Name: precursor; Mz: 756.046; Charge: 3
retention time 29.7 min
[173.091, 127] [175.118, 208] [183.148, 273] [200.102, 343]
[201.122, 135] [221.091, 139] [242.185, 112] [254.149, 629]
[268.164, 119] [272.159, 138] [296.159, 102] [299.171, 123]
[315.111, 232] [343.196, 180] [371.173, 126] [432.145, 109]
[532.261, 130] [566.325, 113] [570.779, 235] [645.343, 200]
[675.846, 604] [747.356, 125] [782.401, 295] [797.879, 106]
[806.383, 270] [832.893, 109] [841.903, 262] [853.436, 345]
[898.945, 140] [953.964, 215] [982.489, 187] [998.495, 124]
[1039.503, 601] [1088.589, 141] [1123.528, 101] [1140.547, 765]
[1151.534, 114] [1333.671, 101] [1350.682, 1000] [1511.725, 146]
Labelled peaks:
ion	m/z
y1 +R	175.118
y3 +YH(cam)	532.261
y4 +L	645.343
y5 +H	782.401
y6 +A	853.436
y7 +E	982.489
y8 +G	1039.503
y9 +T	1140.547
y9^2	570.779
y11 +PI	1350.682
y11^2	675.846
y13^2 +TC(cam)	806.383
y14^2 +A	841.903
b2 +AT	173.091
b3 +V	272.159
b4 +A	343.196
y9-NH3	1123.528
y13-NH3^2	797.879
y14-H2O^2	832.893
y16-NH3^2	953.964
b3-H2O	254.149
b6-H2O	566.325
int AQ	200.102
int TV	201.122
int VAQ	299.171
int C(cam)PI	371.173
Best candidate: ATVAQIATC(cam)PITGEAHLYH(cam)R
Match probability: 75%
Measured neutral mass: 2265.116 Da

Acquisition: Sample from Flavobacterium johnsoniae UW101. The sample: strain: UW101; material: soluble fraction; extract: SDS-PAGE gel bands, trypsin digest. The proteins had been digested by trypsin. Acquisition instrument: Orbitrap Fusion Lumos.